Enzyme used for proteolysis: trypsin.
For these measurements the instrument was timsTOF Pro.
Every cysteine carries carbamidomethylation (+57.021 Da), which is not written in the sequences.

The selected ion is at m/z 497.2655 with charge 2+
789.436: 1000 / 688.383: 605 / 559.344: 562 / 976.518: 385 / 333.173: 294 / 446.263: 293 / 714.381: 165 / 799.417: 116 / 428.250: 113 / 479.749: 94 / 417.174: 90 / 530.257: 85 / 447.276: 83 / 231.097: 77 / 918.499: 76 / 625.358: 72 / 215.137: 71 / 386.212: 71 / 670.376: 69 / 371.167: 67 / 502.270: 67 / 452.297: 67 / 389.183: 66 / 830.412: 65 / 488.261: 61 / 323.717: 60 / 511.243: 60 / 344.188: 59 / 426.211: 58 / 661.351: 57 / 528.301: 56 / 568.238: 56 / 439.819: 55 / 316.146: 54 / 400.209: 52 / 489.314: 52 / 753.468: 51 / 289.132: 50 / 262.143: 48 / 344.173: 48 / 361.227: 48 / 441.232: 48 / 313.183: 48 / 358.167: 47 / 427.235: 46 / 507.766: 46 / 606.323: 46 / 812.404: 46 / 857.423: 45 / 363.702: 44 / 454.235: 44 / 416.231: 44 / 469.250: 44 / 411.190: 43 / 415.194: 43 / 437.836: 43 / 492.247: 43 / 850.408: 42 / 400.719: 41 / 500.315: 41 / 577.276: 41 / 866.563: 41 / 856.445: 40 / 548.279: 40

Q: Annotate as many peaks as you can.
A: {"internal TE": 231.097, "y2": 262.143, "y3-NH3": 316.146, "y3": 333.173, "y7-H2O^2": 386.212, "b4-H2O": 417.174, "y4-H2O": 428.250, "y4": 446.263, "prec-H2O^2": 488.261, "b5-H2O": 530.257, "b5": 548.279, "y5": 559.344, "b6": 661.351, "y6-H2O": 670.376, "y6": 688.383, "b7-H2O": 714.381, "y7": 789.436, "y8-H2O": 918.499}

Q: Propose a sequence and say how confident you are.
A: GFTEILADK
Confidence: 99%

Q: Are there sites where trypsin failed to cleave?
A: None were missed.

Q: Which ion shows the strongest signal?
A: It is y7 at m/z 789.436: the last 7 residues (TEILADK), charge 1+.

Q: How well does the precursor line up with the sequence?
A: The deviation from the calculated m/z of 497.2662 is -1.4 ppm.

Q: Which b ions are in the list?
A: b5 and b6.